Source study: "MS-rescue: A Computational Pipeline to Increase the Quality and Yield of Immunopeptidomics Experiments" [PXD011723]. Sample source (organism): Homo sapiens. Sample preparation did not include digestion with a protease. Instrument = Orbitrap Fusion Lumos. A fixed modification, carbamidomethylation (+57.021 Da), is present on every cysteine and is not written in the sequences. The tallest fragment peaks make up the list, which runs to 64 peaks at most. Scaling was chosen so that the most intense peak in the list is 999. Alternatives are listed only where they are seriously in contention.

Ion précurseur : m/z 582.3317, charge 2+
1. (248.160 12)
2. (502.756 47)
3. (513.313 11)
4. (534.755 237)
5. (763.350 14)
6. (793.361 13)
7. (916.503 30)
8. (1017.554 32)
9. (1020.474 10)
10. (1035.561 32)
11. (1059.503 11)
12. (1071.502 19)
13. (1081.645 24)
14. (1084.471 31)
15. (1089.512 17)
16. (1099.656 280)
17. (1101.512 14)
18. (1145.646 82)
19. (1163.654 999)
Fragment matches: y2 at 248.16; y8 at 1035.56; b4 at 513.31; b7 at 916.50; b8 at 1017.55; p at 1163.65
Call: KLRDQM[Oxidation]KTK
Match confidence: 0.90
Precursor mass error: -0.3 ppm; Share of listed intensity explained: 58%; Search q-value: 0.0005; Protein match: Exocyst complex component 6B (EXOC6B, Q9Y2D4); Protein positions: 146-154; Protein's organism: Homo sapiens; Order not fixed by the main ion series: L2-D4, Q5-K7